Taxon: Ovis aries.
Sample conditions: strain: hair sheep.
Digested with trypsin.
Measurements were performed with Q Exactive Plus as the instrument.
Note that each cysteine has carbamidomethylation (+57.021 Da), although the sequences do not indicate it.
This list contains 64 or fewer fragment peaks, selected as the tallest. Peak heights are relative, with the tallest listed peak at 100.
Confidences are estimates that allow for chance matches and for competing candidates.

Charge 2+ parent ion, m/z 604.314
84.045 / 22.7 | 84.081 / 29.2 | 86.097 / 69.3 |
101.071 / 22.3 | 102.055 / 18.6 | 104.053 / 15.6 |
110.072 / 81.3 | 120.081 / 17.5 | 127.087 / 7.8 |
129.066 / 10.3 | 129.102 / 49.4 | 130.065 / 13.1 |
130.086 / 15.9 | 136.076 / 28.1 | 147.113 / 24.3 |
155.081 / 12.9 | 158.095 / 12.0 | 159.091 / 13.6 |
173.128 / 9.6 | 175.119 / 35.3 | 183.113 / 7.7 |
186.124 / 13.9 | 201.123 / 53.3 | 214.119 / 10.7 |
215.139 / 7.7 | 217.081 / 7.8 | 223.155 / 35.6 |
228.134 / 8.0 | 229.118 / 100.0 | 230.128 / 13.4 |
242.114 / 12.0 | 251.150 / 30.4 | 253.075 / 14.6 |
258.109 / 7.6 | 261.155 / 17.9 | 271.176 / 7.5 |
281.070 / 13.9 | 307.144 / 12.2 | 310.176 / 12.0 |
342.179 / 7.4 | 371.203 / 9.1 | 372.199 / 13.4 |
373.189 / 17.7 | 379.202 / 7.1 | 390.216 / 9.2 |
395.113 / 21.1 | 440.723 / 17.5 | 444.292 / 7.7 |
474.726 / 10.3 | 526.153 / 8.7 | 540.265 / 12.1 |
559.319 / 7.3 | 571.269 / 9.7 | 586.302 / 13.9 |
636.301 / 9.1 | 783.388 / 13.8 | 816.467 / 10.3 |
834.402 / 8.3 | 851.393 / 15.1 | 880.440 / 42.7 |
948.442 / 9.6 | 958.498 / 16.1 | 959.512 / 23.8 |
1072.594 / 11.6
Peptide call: VEVPGSVTEYK, probability 99%
Modifications: none
Calculated mass: 1206.6132 Da
Precursor neutral mass: 1206.613 Da
Order not fixed by the main ion series: V1-E2, G5-V7, T8-E9
Fragment annotation:
m/z 84.045: immonium E-H2O
m/z 84.081: immonium K-NH3
m/z 102.055: immonium E
m/z 129.102: y1-H2O
m/z 130.086: y1-NH3
m/z 136.076: immonium Y
m/z 147.113: y1
m/z 201.123: a2
m/z 229.118: b2
m/z 242.114: internal-PGS
m/z 310.176: y2
m/z 440.723: y8^2+
m/z 540.265: y4
m/z 571.269: internal-PGSVTE
m/z 783.388: y7
m/z 880.440: y8